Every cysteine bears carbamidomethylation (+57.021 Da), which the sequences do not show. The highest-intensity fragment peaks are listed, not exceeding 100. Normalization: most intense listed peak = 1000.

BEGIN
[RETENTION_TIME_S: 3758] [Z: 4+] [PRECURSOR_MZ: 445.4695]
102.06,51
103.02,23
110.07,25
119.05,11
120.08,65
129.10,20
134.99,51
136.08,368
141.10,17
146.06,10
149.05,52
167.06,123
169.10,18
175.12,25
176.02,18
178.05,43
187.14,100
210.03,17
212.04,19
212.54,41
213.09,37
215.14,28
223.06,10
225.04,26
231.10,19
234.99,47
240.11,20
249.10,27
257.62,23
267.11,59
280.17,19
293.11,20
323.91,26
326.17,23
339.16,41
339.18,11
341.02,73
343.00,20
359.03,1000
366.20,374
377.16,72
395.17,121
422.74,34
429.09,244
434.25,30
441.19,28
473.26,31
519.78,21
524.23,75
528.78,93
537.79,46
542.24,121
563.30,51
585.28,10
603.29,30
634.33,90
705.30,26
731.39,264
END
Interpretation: EHQFYETLPAEMRK
Certainty: 0.99
PTMs: none
Calculated mass: 1777.8458 Da
Mass error: +1.8 ppm
Share of listed intensity explained: 52%
Backbone bonds with an ion: 10 of 13
Neutral mass: 1777.849 Da
Order taken from the database: E1-H2, M12-K14
Assignments: 434.25 (y3) | 563.30 (y4) | 634.33 (y5) | 731.39 (y6) | 366.20 (y6(2+)) | 422.74 (y7(2+)) | 473.26 (y8(2+)) | 537.79 (y9(2+)) | 267.11 (b2) | 395.17 (b3) | 542.24 (b4) | 705.30 (b5) | 129.10 (y1-H2O) | 528.78 (y9-H2O(2+)) | 249.10 (b2-H2O) | 377.16 (b3-H2O) | 524.23 (b4-H2O) | 102.06 (a1) | 141.10 (PA-CO internal) | 169.10 (PA internal) | 187.14 (TL-CO internal) | 213.09 (ET-H2O internal) | 215.14 (TL internal) | 231.10 (ET internal) | 293.11 (YE internal) | 585.28 (PAEMR internal) | 110.07 (Imm-H) | 120.08 (Imm-F) | 136.08 (Imm-Y)

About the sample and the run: Species of origin: Homo sapiens. Sample conditions: strain: U2OS; material: cells; method: Q Exactive HF. Digestion of the proteins employed trypsin. Ions fragmented via HCD.